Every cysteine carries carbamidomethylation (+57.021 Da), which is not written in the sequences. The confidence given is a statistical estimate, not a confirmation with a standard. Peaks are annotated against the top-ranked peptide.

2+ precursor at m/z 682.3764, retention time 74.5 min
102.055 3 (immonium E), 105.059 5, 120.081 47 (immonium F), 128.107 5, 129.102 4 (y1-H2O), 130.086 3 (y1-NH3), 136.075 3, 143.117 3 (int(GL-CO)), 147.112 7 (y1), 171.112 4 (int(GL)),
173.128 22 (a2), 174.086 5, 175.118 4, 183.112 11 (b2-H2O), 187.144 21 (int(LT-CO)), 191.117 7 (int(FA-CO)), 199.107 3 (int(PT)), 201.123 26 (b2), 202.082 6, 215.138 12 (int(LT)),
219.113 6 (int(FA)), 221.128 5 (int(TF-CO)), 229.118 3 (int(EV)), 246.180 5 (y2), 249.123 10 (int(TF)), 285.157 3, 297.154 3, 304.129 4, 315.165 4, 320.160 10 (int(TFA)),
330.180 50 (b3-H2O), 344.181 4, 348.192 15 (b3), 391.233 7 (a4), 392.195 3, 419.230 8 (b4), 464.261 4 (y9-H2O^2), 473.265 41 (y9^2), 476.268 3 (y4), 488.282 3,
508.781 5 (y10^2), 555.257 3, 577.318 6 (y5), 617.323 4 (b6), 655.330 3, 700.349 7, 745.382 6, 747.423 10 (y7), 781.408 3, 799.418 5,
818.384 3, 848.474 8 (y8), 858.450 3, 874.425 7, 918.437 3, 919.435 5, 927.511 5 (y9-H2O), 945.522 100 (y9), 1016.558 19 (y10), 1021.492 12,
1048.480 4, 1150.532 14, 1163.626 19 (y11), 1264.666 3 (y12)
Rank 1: VTFAPTGLTTEVK
Conf.: 99%
Close rivals: -
Formula: C62H102N14O20
Precursor error: -0.9 ppm
Intensity explained: 80%
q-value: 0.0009
Specificity: one end was not made by the enzyme

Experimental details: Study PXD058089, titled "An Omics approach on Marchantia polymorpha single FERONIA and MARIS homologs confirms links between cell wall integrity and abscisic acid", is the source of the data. The sample comes from Marchantia polymorpha. Proteins were subjected to digestion with trypsin. Acquired on Q Exactive Plus with HCD.